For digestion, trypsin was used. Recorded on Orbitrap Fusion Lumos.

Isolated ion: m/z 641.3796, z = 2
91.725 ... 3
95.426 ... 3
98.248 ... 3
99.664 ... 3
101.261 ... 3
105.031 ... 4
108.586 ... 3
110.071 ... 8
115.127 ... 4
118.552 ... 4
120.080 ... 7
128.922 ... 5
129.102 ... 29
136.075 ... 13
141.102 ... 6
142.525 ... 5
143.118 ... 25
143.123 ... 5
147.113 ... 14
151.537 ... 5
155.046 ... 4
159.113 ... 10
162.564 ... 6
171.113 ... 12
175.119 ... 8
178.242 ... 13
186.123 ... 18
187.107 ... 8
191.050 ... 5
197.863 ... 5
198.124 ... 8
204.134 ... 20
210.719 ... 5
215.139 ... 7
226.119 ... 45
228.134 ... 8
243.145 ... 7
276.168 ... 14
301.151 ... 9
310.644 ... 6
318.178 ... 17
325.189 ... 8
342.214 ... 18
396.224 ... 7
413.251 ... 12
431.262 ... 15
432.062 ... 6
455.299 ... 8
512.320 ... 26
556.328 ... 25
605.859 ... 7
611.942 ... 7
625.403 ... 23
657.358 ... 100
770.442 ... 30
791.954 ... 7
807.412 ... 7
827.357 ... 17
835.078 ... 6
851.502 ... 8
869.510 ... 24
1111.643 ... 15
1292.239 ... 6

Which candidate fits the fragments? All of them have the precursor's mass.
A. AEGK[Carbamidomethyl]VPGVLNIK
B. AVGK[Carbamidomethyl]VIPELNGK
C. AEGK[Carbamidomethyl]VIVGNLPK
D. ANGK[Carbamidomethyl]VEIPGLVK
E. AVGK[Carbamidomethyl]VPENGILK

AVGK[Carbamidomethyl]VIPELNGK, listed as B.

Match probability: 90%
Assigned peaks:
129.10: y(1)-H2O
143.12: a(2)
147.11: y(1)
171.11: b(2)
186.12: y(2)-H2O
187.11: y(2)-NH3
204.13: y(2)
228.13: b(3)
243.15: internal GK[Carbamidomethyl]
301.15: y(3)-NH3
318.18: y(3)
342.21: internal VGK[Carbamidomethyl]
396.22: b(4)-NH3
413.25: b(4)
431.26: y(4)
455.30: internal GK[Carbamidomethyl]VI
512.32: b(5)
556.33: y(10)²⁺
605.86: y(11)²⁺
625.40: b(6)
657.36: y(6)
770.44: y(7)
851.50: b(8)
869.51: y(8)
1111.64: y(10)